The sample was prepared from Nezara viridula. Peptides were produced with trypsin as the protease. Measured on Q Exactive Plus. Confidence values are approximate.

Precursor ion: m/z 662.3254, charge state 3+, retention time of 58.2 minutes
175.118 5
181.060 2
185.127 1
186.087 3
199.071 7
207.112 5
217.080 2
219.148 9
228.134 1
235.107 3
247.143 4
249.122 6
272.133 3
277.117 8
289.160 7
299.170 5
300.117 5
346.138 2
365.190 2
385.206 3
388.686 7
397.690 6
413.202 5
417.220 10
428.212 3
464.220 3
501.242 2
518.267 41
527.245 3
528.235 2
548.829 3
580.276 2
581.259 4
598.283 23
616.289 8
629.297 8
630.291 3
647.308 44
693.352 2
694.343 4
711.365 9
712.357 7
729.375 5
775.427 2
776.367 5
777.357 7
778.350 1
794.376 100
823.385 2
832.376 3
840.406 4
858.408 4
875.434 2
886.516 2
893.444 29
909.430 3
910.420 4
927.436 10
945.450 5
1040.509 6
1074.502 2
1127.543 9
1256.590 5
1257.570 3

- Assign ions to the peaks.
  - y1 +R, 175.118
- y2 +N, 289.160
- y3 +Q, 417.220
- y4 +T, 518.267
- y5 +E, 647.308
- y6 +F, 794.376
- y6^2, 397.690
- y7 +V, 893.444
- y8 +F, 1040.509
- y9 +S, 1127.543
- y10 +E, 1256.590
- b2 +ES, 217.080
- b6, 616.289
- b7 +L, 729.375
- b8 +E, 858.408
- b9 +S, 945.450
- y2-NH3, 272.133
- y4-NH3, 501.242
- y5-H2O, 629.297
- y6-H2O, 776.367
- y6-NH3, 777.357
- y6-H2O^2, 388.686
- y7-H2O, 875.434
- b2-H2O, 199.071
- b3-H2O, 300.117
- b4-H2O, 413.202
- b5-H2O, 527.245
- b6-H2O, 598.283
- b7-H2O, 711.365
- b8-H2O, 840.406
- b9-H2O, 927.436
- b10-H2O, 1074.502
- int AL, 185.127
- int NA, 186.087
- int SF-CO, 207.112
- int FV-CO, 219.148
- int LN, 228.134
- int SF, 235.107
- int FV, 247.143
- int FE-CO, 249.122
- int FE, 277.117
- int LNA, 299.170
- int NALE, 428.212

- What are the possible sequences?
  ESTLNALESFVFETQNR, 99%